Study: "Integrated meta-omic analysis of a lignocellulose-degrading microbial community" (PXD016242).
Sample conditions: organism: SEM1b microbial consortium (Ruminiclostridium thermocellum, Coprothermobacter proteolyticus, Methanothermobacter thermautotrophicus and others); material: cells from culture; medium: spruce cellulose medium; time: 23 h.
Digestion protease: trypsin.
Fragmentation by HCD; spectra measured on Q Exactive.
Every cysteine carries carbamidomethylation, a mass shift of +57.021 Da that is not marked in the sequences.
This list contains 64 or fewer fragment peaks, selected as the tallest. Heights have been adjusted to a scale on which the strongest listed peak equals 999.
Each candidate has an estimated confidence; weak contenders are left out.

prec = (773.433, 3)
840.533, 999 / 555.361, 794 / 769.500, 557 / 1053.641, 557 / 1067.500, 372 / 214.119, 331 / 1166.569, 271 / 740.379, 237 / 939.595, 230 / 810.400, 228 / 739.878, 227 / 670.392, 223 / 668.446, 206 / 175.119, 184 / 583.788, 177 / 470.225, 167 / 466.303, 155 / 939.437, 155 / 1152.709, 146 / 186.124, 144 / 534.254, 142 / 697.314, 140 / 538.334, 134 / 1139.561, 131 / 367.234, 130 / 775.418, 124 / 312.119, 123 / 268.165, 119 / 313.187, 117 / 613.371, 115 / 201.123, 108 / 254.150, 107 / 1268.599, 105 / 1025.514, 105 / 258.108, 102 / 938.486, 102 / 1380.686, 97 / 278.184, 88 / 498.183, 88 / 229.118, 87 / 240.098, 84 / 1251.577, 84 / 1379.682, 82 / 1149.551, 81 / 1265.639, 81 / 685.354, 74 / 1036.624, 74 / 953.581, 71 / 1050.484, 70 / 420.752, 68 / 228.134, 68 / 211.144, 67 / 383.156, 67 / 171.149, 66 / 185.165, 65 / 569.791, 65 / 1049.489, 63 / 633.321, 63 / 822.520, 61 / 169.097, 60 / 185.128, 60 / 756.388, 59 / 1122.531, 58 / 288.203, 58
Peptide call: [Gln->pyro-Glu]-QAEADKALEQVVNVATLPGILR
Confidence: 99%
Also possible: n/a
PTMs: cyclisation to pyroglutamate on the N-terminus; Formula: C102H172N28O33; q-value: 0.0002; Taxon: Coprothermobacter proteolyticus; Order not shown by the fragments: Q1-E3, K6-A7, P18-I20
Annotated peaks: 175.119 is y1, 185.128 is int(AL), 186.124 is int(VN-CO), 211.144 is int(LP), 214.119 is int(VN), 228.134 is int(QV), 240.098 is int(EQ-H2O), 258.108 is int(EQ), 268.165 is int(LPG), 278.184 is y5++, 288.203 is y2, 312.119 is b3, 313.187 is int(VVN), 383.156 is b4, 470.225 is b9++, 498.183 is b5, 534.254 is b10++, 538.334 is y5-NH3, 555.361 is y5, 583.788 is b11++, 633.321 is b12++, 668.446 is y6, 697.314 is b7, 739.878 is b14++, 740.379 is b14++ M+1, 769.500 is y7, 810.400 is b8, 822.520 is y8-H2O, 840.533 is y8, 939.437 is b9, 939.595 is y9, 1036.624 is y10-NH3, 1049.489 is b10-H2O, 1050.484 is b10-H2O M+1, 1053.641 is y10, 1067.500 is b10, 1149.551 is b11-NH3, 1152.709 is y11, 1166.569 is b11, 1265.639 is b12, 1379.682 is b13, 1380.686 is b13 M+1